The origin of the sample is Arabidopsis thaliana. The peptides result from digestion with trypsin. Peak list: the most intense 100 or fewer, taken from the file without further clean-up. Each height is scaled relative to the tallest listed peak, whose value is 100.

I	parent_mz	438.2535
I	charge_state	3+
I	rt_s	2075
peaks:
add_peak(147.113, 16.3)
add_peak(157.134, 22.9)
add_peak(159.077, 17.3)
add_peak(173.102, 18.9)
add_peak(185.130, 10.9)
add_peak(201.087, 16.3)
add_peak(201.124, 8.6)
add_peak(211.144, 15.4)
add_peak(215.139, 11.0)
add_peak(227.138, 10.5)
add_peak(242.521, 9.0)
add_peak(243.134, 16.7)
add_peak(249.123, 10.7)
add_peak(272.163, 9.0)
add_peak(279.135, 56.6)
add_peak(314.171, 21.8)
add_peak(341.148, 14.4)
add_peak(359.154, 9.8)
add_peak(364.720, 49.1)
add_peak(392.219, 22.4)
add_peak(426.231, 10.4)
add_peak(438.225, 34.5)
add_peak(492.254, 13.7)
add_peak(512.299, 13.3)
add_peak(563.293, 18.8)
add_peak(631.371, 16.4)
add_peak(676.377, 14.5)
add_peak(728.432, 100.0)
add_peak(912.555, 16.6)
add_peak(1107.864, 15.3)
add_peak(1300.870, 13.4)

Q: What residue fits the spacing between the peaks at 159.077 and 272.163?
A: For a gap of 113.086, the match is leucine or isoleucine (L/I), with residue mass 113.084.

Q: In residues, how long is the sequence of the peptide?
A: A total of 12 residues.

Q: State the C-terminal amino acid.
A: Lysine [K].

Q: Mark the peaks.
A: 147.113 [y1 +K] | 728.432 [y6] | 364.720 [y6^2+] | 912.555 [y8 +AL] | 159.077 [b2 +SA] | 272.163 [b3 +I] | 512.299 [y9-H2O^2+] | 314.171 [internal AIE] | 341.148 [internal PEN]

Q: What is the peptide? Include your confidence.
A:
- SAIEALPENLKK, 99%

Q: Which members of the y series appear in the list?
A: y1, y6 and y8.

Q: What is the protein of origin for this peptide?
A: (thale cress) hypothetical protein (At4g05400, A0A384LFU6), residues 195 to 206.

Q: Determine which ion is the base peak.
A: The annotation at m/z 728.432 is y6, which stands for the last 6 residues (PENLKK), charge 1+.

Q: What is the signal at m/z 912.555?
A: m/z: 912.555 | Ion: y8 | Description: the last 8 residues (ALPENLKK), charge 1+